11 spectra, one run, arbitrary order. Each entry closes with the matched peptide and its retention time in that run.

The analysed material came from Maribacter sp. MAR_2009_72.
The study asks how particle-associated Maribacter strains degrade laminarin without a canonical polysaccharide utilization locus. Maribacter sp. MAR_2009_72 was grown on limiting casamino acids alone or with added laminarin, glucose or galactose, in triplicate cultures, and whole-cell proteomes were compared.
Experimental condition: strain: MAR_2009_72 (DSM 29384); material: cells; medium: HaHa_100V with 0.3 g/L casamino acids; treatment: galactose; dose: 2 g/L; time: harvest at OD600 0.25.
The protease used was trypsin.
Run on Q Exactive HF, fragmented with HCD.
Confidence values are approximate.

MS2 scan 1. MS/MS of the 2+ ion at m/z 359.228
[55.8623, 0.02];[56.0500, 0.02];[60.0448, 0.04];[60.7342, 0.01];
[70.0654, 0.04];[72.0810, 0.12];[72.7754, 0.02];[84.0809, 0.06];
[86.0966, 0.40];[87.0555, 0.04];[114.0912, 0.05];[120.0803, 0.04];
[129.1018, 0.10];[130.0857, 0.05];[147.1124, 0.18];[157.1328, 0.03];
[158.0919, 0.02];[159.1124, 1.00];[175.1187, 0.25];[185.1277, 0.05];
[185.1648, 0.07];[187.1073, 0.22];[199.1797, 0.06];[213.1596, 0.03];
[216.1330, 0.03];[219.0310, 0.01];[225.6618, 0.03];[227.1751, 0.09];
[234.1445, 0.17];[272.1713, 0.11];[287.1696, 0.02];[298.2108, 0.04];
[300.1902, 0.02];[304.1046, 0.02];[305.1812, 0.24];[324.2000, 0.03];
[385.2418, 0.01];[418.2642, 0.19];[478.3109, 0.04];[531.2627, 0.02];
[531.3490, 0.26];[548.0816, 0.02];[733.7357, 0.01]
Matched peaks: 60.04 a1, 72.08 imm(V), 84.08 imm(K-NH3), 86.10 imm(L/I), 129.10 y1-H2O, 130.09 y1-NH3, 147.11 y1, 157.13 LA-CO internal, 159.11 a2, 185.13 LA internal, 185.16 VI-CO internal, 187.11 b2, 199.18 IL-CO internal, 213.16 VI internal, 216.13 y2-H2O, 227.18 IL internal, 234.14 y2, 287.17 y3-H2O, 298.21 ILA internal, 300.19 b3, 305.18 y3, 385.24 ILAS internal, 418.26 y4, 531.35 y5
Peptide matches:
1) SVILASK 0.98
Recorded at 21.3 min

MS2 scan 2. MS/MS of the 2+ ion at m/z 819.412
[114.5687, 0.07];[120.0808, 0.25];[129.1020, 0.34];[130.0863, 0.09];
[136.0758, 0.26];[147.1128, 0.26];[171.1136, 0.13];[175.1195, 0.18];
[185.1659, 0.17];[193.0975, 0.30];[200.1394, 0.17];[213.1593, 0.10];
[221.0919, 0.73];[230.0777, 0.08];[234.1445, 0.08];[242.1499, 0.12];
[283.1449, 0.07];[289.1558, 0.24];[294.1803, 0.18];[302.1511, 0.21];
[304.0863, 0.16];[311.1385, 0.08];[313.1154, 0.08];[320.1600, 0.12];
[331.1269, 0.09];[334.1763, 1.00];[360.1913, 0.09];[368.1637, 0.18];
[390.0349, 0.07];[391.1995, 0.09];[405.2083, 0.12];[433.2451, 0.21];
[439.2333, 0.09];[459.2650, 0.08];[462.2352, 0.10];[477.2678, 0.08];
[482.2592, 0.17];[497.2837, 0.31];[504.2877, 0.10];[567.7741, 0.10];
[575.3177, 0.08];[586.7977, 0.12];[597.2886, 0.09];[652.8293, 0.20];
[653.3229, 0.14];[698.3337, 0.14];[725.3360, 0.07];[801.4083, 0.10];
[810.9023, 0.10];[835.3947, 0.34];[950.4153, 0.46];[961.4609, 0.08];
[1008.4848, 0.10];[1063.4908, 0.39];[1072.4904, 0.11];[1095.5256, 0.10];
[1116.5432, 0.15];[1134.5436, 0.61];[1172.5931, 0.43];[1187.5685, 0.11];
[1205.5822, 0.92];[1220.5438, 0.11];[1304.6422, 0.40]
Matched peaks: 120.08 imm(F), 129.10 y1-H2O, 130.09 y1-NH3, 136.08 imm(Y), 147.11 y1, 171.11 VA internal, 185.17 IV-CO internal, 193.10 a2, 213.16 IV internal, 221.09 b2, 242.15 VAA internal, 294.18 y2, 334.18 b3, 433.25 b4, 482.26 y4, 504.29 b5, 567.77 y10++, 575.32 b6, 597.29 y5, 652.83 y12++, 698.33 y6, 810.90 precursor-NH3++, 835.39 y7, 950.42 y8, 1116.54 y10-H2O, 1134.54 y10, 1187.57 y11-H2O, 1205.58 y11, 1304.64 y12
Peptide matches:
1) GYIVAAIDHTDSTFK 0.99
Recorded at 47.6 min

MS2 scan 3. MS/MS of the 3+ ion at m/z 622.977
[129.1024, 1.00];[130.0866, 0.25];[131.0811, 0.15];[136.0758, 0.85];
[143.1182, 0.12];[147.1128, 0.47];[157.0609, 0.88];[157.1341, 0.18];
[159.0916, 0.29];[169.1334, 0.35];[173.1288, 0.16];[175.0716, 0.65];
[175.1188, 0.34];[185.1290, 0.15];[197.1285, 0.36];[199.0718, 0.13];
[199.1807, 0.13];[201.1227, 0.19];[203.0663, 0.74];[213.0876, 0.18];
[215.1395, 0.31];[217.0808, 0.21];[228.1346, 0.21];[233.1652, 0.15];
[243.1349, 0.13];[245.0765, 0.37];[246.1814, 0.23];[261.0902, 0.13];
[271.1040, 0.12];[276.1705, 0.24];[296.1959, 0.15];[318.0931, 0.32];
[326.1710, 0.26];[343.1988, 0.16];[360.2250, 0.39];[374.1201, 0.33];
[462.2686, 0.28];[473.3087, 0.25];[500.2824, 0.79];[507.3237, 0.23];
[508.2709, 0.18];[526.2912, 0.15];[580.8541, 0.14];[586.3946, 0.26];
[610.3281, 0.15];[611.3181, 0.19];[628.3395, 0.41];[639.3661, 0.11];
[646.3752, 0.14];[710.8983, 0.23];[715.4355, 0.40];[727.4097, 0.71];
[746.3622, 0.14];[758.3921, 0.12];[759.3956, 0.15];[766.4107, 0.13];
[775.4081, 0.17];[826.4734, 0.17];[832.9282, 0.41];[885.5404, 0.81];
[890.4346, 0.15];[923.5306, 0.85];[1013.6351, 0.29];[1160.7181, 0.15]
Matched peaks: 129.10 y1-H2O, 130.09 y1-NH3, 147.11 y1, 175.07 a2, 203.07 b2, 246.18 y2, 318.09 b3, 343.20 y3-NH3, 360.23 y3, 374.12 DEE internal, 473.31 y4, 507.32 y9++, 580.85 y10++, 586.39 y5, 646.38 y11++, 710.90 y12++, 715.44 y6, 766.41 y13-H2O++, 832.93 y14++, 885.54 y8, 1013.64 y9
Peptide matches:
1) SDDEEMFKGIELINVK 0.99
Recorded at 67.5 min

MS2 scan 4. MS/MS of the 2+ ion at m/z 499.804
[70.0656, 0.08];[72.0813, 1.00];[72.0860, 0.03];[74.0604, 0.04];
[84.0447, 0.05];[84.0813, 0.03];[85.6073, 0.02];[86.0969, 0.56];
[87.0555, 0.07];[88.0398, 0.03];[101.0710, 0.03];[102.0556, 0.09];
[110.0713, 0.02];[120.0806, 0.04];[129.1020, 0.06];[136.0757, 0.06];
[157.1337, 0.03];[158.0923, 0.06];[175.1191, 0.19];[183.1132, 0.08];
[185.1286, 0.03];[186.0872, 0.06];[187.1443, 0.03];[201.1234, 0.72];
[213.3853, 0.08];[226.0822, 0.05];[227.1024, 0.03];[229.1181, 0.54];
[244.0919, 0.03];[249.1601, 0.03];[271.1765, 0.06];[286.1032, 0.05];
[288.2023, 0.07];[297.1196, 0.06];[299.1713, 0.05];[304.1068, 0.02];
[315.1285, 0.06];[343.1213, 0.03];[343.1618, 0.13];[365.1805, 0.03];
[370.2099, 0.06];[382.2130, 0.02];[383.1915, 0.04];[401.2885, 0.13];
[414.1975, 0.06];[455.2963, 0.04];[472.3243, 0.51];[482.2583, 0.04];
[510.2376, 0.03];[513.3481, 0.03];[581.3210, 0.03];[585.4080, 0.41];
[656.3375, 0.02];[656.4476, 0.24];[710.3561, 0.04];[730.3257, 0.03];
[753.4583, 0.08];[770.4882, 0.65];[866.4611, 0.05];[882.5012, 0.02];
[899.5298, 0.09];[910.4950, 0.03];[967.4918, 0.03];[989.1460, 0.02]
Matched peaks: 72.08 imm(V), 84.04 imm(E-H2O), 86.10 imm(L/I), 87.06 imm(N), 102.06 imm(E), 157.13 AL-CO internal, 158.09 y1-NH3, 175.12 y1, 185.13 AL internal, 186.09 NA internal, 201.12 a2, 226.08 EN-H2O internal, 229.12 b2, 244.09 EN internal, 271.18 y2-NH3, 288.20 y2, 297.12 ENA-H2O internal, 299.17 NAL internal, 315.13 ENA internal, 343.16 b3, 370.21 NALA internal, 401.29 y3, 414.20 b4, 455.30 y4-NH3, 472.32 y4, 585.41 y5, 656.45 y6, 753.46 y7-NH3, 770.49 y7, 882.50 y8-NH3, 899.53 y8
Peptide matches:
1) VENALAILR 0.99
Recorded at 49.5 min

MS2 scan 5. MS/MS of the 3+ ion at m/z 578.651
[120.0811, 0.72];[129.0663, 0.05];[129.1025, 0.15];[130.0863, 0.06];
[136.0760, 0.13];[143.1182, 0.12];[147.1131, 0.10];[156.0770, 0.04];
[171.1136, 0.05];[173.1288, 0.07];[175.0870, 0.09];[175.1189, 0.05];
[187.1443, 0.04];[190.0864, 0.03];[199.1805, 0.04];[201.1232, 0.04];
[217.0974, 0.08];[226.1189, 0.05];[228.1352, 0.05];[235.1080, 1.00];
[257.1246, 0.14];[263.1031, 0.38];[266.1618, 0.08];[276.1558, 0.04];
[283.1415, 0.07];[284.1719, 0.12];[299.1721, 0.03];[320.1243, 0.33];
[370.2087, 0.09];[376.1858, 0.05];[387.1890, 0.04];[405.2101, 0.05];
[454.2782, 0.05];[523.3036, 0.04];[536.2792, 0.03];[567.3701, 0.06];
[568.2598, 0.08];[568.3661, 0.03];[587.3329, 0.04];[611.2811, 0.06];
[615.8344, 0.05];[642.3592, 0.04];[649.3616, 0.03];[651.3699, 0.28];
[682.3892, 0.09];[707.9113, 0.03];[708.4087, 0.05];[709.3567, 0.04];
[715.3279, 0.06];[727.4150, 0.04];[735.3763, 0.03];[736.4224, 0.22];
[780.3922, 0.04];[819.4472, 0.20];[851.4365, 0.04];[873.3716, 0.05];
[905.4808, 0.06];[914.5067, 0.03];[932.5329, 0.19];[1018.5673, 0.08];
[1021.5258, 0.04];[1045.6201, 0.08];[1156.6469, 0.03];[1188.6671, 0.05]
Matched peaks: 120.08 imm(F), 129.07 GA internal, 129.10 y1-H2O, 130.09 y1-NH3, 143.12 GI-CO internal, 147.11 y1, 171.11 GI internal, 228.14 GIG internal, 235.11 a2, 257.12 GAQ internal, 263.10 b2, 266.16 y2-H2O, 284.17 y2, 299.17 GIGA internal, 320.12 b3, 370.21 IGAQ internal, 454.28 y4, 642.36 y12-H2O++, 651.37 y12++, 682.39 y6, 707.91 y13++, 708.41 y13++ M+1, 727.42 y14-H2O++, 736.42 y14++, 819.45 y7, 932.53 y8, 1045.62 y9, 1156.65 y10-NH3
Peptide matches:
1) DFGIGAQILHDLGIHK 0.99
Recorded at 77.4 min

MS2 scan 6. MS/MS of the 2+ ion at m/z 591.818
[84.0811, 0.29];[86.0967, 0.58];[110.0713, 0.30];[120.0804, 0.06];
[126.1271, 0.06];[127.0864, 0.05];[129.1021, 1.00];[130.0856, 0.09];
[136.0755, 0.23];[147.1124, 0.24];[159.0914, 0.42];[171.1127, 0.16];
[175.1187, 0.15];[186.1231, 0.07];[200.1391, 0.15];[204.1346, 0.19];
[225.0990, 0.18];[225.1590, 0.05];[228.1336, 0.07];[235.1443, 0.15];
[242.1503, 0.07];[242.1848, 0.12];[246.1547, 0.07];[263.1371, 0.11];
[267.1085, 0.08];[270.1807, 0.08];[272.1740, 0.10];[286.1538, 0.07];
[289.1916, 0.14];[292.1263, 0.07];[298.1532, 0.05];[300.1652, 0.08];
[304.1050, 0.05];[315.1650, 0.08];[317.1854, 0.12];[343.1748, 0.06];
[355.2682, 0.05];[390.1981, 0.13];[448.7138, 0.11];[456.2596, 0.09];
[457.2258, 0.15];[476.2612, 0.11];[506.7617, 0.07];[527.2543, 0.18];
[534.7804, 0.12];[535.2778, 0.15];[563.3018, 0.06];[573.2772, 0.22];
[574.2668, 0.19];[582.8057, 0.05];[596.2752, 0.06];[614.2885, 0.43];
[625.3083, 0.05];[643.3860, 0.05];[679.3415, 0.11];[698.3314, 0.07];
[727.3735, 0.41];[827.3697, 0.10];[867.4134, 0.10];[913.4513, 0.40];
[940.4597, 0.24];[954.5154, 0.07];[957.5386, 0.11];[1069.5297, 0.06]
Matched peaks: 84.08 imm(K-NH3), 86.10 imm(L/I), 110.07 imm(H), 129.10 y1-H2O, 130.09 y1-NH3, 147.11 y1, 159.09 imm(W), 171.11 b2, 186.12 y2-H2O, 204.13 y2, 225.10 SH internal, 242.18 a3, 270.18 b3, 286.15 VW internal, 315.17 y3-H2O, 343.17 GVW internal, 390.20 y4, 448.71 y8-NH3++, 456.26 b4, 457.23 y8++, 506.76 y9++, 527.25 y5, 535.28 y10++, 582.81 precursor-H2O++, 596.28 y6-H2O, 614.29 y6, 727.37 y7, 913.45 y8, 1069.53 y10
Peptide matches:
1) LGVWISHGEGK 0.99
Recorded at 33.5 min

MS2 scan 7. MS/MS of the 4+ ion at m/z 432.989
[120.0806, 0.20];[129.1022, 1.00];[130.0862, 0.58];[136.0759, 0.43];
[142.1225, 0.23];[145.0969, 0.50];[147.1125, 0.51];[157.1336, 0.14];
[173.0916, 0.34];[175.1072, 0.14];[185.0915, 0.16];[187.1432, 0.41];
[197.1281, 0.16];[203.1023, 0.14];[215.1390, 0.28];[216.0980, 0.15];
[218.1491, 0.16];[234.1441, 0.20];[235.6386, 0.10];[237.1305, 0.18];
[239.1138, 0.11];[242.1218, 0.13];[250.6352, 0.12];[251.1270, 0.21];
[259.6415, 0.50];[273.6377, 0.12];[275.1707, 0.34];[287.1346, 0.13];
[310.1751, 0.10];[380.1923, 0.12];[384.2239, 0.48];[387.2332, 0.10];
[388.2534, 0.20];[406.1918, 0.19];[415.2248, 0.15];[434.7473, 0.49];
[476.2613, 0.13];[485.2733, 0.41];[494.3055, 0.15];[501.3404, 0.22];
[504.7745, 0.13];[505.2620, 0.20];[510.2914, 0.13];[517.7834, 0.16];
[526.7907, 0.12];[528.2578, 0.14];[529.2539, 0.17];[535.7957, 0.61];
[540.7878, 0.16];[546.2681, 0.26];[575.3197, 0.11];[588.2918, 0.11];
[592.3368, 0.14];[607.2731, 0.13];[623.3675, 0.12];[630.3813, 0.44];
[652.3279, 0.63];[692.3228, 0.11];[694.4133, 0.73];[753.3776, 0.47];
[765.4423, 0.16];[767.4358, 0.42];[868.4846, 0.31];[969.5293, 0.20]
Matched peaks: 129.10 y1-H2O, 130.09 y1-NH3, 147.11 y1, 218.15 y2, 273.64 b5++, 275.17 y3, 287.13 NTA internal, 380.19 HEL internal, 384.22 y7++, 388.25 y4, 434.75 y8++, 476.26 y9-H2O++, 485.27 y9++, 501.34 y5, 526.79 y10-H2O++, 528.26 b5-H2O, 535.80 y10++, 546.27 b5, 592.34 y11++, 630.38 y6, 767.44 y7, 868.48 y8, 969.53 y9
Peptide matches:
1) MKNTALTTTHELLGAK 0.99
Recorded at 33.0 min

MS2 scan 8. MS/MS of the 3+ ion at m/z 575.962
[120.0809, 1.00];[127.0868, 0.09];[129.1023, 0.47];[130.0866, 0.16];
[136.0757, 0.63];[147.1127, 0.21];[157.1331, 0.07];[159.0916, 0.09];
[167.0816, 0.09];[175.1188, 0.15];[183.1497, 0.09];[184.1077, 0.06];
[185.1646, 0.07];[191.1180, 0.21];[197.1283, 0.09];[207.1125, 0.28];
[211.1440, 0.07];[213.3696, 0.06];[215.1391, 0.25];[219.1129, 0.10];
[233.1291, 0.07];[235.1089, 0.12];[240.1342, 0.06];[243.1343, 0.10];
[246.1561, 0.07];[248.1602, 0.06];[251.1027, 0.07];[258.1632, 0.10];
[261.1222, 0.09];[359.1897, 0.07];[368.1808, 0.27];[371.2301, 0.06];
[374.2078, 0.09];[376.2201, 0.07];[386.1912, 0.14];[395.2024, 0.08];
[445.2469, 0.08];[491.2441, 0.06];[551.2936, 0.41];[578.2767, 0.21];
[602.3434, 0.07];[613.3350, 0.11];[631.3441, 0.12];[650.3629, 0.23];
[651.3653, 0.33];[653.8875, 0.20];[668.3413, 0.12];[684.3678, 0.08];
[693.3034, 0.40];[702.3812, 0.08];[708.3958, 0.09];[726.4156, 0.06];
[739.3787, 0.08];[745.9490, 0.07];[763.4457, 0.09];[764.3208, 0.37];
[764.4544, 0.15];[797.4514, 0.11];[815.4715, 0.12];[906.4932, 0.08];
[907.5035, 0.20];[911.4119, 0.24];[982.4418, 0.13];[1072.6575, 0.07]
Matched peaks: 120.08 imm(F), 129.10 y1-H2O, 130.09 y1-NH3, 136.08 imm(Y), 147.11 y1, 240.13 b2-H2O, 248.16 y2, 359.19 y3-NH3, 371.23 b3, 374.21 LPY internal, 376.22 y3, 445.25 PYLA internal, 491.24 y4, 578.28 y5, 613.34 b5-H2O, 631.34 b5, 693.30 y6, 726.42 b6-H2O, 797.45 b7-H2O, 815.47 b7, 911.41 y8, 982.44 y9
Peptide matches:
1) EKLPYLAFADSDQTK 0.99
Recorded at 54.9 min

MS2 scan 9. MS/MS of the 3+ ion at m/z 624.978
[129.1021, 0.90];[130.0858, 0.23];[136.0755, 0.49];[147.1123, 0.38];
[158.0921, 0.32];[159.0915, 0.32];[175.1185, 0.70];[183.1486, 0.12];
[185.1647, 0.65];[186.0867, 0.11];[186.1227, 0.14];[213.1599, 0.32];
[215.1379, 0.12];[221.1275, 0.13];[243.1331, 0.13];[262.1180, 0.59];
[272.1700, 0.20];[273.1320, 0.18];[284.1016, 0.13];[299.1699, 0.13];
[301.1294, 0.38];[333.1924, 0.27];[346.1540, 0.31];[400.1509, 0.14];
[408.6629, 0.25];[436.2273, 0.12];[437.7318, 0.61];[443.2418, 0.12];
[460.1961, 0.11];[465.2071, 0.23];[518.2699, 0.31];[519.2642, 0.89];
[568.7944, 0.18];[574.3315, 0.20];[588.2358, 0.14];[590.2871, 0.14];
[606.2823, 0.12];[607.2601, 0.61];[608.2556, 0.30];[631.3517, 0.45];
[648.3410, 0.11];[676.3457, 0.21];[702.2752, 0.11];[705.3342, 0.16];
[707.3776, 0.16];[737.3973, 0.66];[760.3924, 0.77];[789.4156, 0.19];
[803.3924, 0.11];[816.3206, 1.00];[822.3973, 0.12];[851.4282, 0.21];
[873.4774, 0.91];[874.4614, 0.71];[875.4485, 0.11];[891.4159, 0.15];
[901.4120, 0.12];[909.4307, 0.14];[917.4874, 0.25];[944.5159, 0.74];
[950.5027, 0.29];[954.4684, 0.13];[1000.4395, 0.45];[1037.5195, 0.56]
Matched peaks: 158.09 y1-NH3, 175.12 y1, 299.17 NLA internal, 400.15 b8-NH3++, 408.66 b8++, 465.21 b9++, 518.27 y5, 588.24 b6, 631.35 y6, 702.28 b7, 760.39 y7, 816.32 b8, 873.48 y8, 944.52 y9, 1000.44 b10
Peptide matches:
1) RDGSGDNNLAIELNTGAR 0.99
Recorded at 42.0 min

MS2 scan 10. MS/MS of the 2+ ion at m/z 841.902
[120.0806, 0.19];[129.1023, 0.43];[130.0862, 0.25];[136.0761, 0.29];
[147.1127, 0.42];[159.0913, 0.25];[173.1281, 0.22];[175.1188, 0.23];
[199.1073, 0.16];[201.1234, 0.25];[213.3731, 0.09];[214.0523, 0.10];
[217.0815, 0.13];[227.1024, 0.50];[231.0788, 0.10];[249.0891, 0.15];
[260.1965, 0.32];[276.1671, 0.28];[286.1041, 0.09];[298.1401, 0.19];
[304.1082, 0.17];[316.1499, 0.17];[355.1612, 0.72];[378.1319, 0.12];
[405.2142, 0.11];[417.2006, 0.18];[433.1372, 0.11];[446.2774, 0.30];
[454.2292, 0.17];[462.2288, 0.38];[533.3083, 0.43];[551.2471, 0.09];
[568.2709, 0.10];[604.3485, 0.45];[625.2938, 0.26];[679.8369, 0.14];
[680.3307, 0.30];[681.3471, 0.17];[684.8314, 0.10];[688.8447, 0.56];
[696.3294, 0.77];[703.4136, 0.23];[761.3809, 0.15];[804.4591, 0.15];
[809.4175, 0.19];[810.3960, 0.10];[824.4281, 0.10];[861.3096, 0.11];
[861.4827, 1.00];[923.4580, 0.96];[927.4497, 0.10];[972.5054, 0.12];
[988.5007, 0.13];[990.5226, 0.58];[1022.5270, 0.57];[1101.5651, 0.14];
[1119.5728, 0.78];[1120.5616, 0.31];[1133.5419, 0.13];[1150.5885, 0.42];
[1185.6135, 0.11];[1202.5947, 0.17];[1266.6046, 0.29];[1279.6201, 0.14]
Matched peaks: 129.10 y1-H2O, 130.09 y1-NH3, 147.11 y1, 159.09 imm(W), 173.13 a2, 201.12 b2, 217.08 DT internal, 231.08 TM[Oxidation]-H2O internal, 249.09 TM[Oxidation] internal, 260.20 y2, 298.14 b3-H2O, 316.15 b3, 378.13 TM[Oxidation]E internal, 417.20 b4, 446.28 y3, 533.31 y4, 604.35 y5, 625.29 y11-NH3++, 703.41 y6, 804.46 y7, 861.48 y8, 990.52 y9, 1101.57 y10-H2O, 1119.57 y10, 1266.60 y11
Peptide matches:
1) LSDTM[Oxidation]EEGTVASWLK 0.99
Recorded at 57.6 min

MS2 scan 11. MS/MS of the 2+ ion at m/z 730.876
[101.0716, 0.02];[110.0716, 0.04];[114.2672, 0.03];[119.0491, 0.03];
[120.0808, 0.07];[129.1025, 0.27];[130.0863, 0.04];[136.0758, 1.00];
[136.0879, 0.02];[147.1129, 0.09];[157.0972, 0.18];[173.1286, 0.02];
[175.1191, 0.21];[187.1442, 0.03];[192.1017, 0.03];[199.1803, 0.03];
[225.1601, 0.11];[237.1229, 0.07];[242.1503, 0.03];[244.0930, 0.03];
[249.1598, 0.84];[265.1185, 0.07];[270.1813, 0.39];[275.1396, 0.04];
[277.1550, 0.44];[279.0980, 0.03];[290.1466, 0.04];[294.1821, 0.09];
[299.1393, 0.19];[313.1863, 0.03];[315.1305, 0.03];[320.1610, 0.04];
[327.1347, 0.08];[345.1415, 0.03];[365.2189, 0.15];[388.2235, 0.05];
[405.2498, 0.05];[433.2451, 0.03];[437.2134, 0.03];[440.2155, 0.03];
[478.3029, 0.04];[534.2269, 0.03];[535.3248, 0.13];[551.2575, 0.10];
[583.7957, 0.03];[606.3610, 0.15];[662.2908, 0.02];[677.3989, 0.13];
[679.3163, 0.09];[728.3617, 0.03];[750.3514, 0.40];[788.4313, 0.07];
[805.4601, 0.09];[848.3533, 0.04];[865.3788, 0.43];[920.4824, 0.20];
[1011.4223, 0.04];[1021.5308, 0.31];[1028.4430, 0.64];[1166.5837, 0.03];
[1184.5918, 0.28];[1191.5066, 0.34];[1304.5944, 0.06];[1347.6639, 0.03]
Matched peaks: 101.07 imm(Q), 120.08 imm(F), 129.10 y1-H2O, 130.09 y1-NH3, 136.08 imm(Y), 147.11 y1, 237.12 YT-CO internal, 242.15 AGI internal, 244.09 DQ internal, 249.16 a2, 265.12 YT internal, 277.16 b2, 294.18 y2, 299.14 YY-CO internal, 313.19 AAGI internal, 315.13 DQA internal, 327.13 YY internal, 345.14 TDQ internal, 365.22 y3, 440.22 b3, 478.30 y4, 535.32 y5, 583.80 y11-H2O++, 606.36 y6, 677.40 y7, 788.43 y8-NH3, 805.46 y8, 920.48 y9, 1021.53 y10, 1166.58 y11-H2O, 1184.59 y11, 1347.66 y12
Peptide matches:
1) IYYTDQAAGIAFK 0.99
Likely interfering peptide: GVLYYDAQNFDR, 2+, precursor 730.84. Ions: 157.10 b2, 175.12 y1, 270.18 b3, 290.15 y2, 433.25 b4, 437.21 y3, 551.26 y4, 679.32 y5, 750.35 y6, 865.38 y7, 1028.44 y8, 1191.51 y9, 1304.59 y10
Recorded at 51.8 min